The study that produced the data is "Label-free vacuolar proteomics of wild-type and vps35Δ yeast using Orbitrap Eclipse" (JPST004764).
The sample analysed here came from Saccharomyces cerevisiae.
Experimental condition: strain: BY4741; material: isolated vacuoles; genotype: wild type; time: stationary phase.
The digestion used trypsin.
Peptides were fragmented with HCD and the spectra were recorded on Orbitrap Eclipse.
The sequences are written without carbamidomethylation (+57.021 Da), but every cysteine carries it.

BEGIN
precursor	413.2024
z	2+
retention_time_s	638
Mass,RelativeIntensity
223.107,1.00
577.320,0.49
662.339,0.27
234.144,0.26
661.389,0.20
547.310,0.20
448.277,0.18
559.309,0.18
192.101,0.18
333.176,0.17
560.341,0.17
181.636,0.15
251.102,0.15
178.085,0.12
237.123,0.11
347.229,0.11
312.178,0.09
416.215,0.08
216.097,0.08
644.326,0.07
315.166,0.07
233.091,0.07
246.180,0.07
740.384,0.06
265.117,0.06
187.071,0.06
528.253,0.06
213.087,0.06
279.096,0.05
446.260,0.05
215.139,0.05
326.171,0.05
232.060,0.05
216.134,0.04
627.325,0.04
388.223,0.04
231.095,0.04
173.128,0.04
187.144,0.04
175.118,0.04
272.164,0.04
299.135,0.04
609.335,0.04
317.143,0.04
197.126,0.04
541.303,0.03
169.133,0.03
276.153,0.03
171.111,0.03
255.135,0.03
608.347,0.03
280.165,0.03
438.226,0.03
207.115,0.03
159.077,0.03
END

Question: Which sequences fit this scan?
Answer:
* YDTLGEK - 99%

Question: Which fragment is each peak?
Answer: y2+ +EK = 276.15, y3+ +G = 333.18, y4+ +L = 446.26, y5+ +T = 547.31, y6+ +D = 662.34, b2+ +YD = 279.10, y3-H2O+ = 315.17, y6-H2O+ = 644.33, a2+ = 251.10

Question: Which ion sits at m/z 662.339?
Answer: At m/z 662.339: y6+, corresponding to the last 6 residues (DTLGEK), charge 1+.

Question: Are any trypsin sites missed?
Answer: No, none.